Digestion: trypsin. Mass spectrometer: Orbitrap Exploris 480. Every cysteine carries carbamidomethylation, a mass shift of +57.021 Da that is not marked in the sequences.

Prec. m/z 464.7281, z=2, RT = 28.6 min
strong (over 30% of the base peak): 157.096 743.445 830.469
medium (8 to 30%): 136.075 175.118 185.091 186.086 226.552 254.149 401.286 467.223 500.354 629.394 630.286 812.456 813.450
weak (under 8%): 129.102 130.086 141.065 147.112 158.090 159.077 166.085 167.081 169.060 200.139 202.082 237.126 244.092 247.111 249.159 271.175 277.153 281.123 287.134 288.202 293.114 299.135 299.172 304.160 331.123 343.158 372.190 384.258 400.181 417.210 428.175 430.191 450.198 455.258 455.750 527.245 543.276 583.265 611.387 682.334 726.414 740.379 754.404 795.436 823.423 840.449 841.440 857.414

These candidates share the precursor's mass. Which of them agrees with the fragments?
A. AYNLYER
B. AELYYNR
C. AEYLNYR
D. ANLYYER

D (ANLYYER).

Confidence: 0.99
Fragment matches: immonium Y = 136.075 | a2 = 158.090 | b2-17 = 169.060 | y1 = 175.118 | b2 = 186.086 | a3 = 271.175 | y2-17 = 287.134 | b3 = 299.172 | y2 = 304.160 | y5(2+) = 372.190 | y3-17 = 450.198 | y3 = 467.223 | y4 = 630.286 | y6 = 857.414
Apparently also in the isolation window: PSNEVIIR [z=2] - b2 = 185.091 | y2 = 288.202 | b3 = 299.135 | y3 = 401.286 | b4 = 428.175 | y4 = 500.354 | b5 = 527.245 | y5 = 629.394 | y7 = 830.469